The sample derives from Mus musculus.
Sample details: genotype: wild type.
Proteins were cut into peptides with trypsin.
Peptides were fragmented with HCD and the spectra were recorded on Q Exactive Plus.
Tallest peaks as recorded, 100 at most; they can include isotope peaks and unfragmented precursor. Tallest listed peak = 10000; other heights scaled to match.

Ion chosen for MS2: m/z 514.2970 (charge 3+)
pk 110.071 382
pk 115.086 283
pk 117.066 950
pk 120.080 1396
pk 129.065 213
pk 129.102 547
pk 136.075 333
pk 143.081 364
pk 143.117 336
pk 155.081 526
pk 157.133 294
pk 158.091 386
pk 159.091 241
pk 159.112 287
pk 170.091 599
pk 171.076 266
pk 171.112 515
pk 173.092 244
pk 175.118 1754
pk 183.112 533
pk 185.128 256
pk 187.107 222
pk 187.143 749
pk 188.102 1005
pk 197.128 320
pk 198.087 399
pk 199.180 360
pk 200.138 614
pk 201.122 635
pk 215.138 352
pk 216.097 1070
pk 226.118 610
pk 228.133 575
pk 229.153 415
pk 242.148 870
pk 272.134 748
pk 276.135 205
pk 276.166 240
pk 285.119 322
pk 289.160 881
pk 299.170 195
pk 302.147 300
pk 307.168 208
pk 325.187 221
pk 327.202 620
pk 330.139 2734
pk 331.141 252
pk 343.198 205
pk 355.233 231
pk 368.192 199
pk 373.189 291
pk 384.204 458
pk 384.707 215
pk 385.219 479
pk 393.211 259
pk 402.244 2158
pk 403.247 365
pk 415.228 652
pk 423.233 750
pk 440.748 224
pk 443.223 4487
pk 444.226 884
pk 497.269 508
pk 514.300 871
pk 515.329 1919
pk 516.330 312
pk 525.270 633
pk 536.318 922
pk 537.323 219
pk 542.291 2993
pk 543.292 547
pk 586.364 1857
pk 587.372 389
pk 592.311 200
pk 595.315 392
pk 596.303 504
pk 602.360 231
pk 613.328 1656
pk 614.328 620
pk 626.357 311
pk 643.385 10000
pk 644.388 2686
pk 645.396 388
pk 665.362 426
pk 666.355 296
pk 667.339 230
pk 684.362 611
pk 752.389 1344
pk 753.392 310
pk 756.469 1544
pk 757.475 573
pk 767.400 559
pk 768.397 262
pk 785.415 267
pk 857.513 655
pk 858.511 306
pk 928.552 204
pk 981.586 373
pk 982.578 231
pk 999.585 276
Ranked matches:
  (cam)-SANLVAATLGAILNR	70%
Measured neutral mass: 1539.869 Da
Peak labels: {"643.385": "y6", "443.223": "b4", "542.291": "b5", "330.139": "b3", "644.388": "y6 isotope", "402.244": "y3", "586.364": "y5", "175.118": "y1", "613.328": "b6", "756.469": "y7", "216.097": "b2", "188.102": "a2", "117.066": "a1", "444.226": "b4 isotope", "289.160": "y2", "242.148": "int(VAA)", "187.143": "int(TL-CO)", "272.134": "y2-NH3", "857.513": "y8", "415.228": "a4", "614.328": "b6 isotope", "327.202": "int(NLV)", "200.138": "int(NL-CO)", "684.362": "b7", "228.133": "int(NL)", "757.475": "y7 isotope", "767.400": "b8-H2O", "543.292": "b5 isotope", "155.081": "int(AT-H2O)", "171.112": "int(VA)", "596.303": "b6-NH3", "385.219": "y3-NH3", "198.087": "b2-H2O", "595.315": "b6-H2O", "587.372": "y5 isotope", "645.396": "y6 2nd isotope", "158.091": "y1-NH3", "981.586": "y10-H2O", "403.247": "y3 isotope", "143.081": "int(AA)", "215.138": "int(TL)", "143.117": "int(VA-CO)", "197.128": "int(TL-H2O)", "626.357": "y6-NH3", "858.511": "y8 isotope", "302.147": "a3", "666.355": "b7-H2O", "157.133": "int(AI-CO)", "115.086": "int(AA-CO)", "999.585": "y10", "785.415": "b8", "768.397": "b8-H2O isotope", "185.128": "int(AI)", "331.141": "b3 isotope", "173.092": "int(AT)", "355.233": "int(LVAA)", "667.339": "b7-NH3", "129.065": "int(GA)", "343.198": "int(VAAT)", "928.552": "y9", "299.170": "int(ANL)"}